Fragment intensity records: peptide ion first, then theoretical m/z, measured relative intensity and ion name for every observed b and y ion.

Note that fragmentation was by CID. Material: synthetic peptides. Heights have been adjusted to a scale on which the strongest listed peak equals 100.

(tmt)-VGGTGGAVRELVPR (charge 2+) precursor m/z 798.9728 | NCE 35
272.172 18 y2
329.239 14 b1
371.240 5 y3
386.260 5 b2
434.772 5 y7^2
443.282 7 b3
484.324 65 y4
492.793 7 b9^2
527.312 4 y10^2
544.329 5 b4
557.314 11 b10^2
577.836 2 y11^2
601.351 14 b5
606.346 9 y12^2
613.367 32 y5
634.857 14 y13^2
658.372 7 b6
663.391 84 b12^2
711.917 19 b13^2
729.409 11 b7
769.468 100 y6
828.478 11 b8
868.536 4 y7
939.573 2 y8
984.579 14 b9
996.595 4 y9
1053.616 5 y10
1113.621 47 b10
1154.664 4 y11
1211.686 4 y12
1226.705 11 b11
1268.707 5 y13
1325.774 53 b12
1422.827 23 b13

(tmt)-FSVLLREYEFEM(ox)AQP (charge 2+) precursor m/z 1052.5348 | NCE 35
676.423 1 b4
683.882 2 b9^2
757.416 2 b10^2
789.507 1 b5
821.938 7 b11^2
864.419 3 y14^2
895.455 7 b12^2
930.974 14 b13^2
945.608 2 b6
995.003 100 b14^2
1030.419 1 y8
1074.651 2 b7
1237.714 3 b8
1366.757 4 b9
1513.825 3 b10
1642.868 3 b11
1860.940 1 b13

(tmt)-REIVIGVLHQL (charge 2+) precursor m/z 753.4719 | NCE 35
260.160 1 y2
386.271 3 b1
397.219 7 y3
420.779 1 b5^2
449.290 2 b6^2
498.824 7 b7^2
510.303 3 y4
515.314 2 b2
555.366 11 b8^2
609.372 1 y5
623.895 27 b9^2
628.398 3 b3
666.393 9 y6
687.925 100 b10^2
727.466 7 b4
779.477 4 y7
840.550 9 b5
878.546 2 y8
897.572 2 b6
991.630 1 y9
996.640 14 b7
1109.724 29 b8
1246.783 7 b9

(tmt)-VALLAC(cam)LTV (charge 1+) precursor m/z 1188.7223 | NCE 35
400.276 10 b2
513.360 24 b3
626.444 38 b4
697.481 45 b5
789.454 1 y7
857.512 57 b6
860.491 1 y8
970.596 75 b7
1071.643 100 b8

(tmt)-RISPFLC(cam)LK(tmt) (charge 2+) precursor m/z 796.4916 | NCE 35
376.276 89 y1
386.271 42 b1
415.758 2 b5^2
455.275 4 y5^2
472.300 4 b6^2
489.360 39 y2
499.355 15 b2
503.801 3 y6^2
552.315 16 b7^2
586.387 32 b3
603.860 3 y8^2
608.857 3 b8^2
649.390 60 y3
683.440 3 b4
762.474 33 y4
830.509 18 b5
909.543 9 y5
943.593 46 b6
1006.596 100 y6
1093.628 48 y7
1103.623 15 b7
1206.712 91 y8
1216.707 53 b8

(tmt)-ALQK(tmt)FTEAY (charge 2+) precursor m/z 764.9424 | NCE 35
301.207 6 b1
414.291 6 b2
450.308 10 b4^2
523.842 13 b5^2
542.350 5 b3
574.366 15 b6^2
630.277 8 y5
638.887 100 b7^2
674.405 48 b8^2
899.608 3 b4
987.535 7 y6
1046.676 2 b5
1115.593 6 y7
1228.677 8 y8

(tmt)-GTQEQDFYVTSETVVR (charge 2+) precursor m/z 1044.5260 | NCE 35
373.256 2 y3
388.239 2 b2
474.303 17 y4
516.298 9 b3
600.817 2 y10^2
603.346 4 y5
645.341 18 b4
690.378 9 y6
722.359 5 y12^2
773.399 13 b5
791.426 21 y7
850.910 4 y14^2
888.426 86 b6
890.494 12 y8
901.434 9 y15^2
1035.495 100 b7
1053.557 9 y9
1198.558 26 b8
1200.626 86 y10
1297.626 26 b9
1315.653 18 y11
1398.674 9 b10
1443.711 19 y12
1485.706 1 b11
1572.754 8 y13
1614.749 10 b12
1700.813 3 y14
1715.796 8 b13
1801.860 6 y15
1814.865 4 b14
1913.933 15 b15

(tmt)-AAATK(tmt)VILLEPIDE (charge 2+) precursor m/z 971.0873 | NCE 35
301.207 1 b1
372.244 2 b2
443.282 2 b3
473.224 15 y4
544.329 4 b4
557.373 26 b7^2
602.267 3 y5
613.915 46 b8^2
670.458 44 b9^2
699.426 1 y10^2
734.979 100 b10^2
783.505 15 b11^2
820.987 3 y13^2
828.435 3 y7
840.047 15 b12^2
897.561 39 b13^2
901.587 5 b5
941.519 2 y8
1000.656 6 b6
1113.740 9 b7
1226.824 7 b8
1339.908 6 b9
1468.950 9 b10

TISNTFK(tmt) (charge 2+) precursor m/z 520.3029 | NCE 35
215.139 30 b2
302.171 10 b3
369.721 2 y4^2
376.276 81 y1
413.237 49 y5^2
416.214 10 b4
469.779 3 y6^2
523.344 2 y2
624.392 27 y3
664.330 15 b6
738.435 16 y4
825.467 100 y5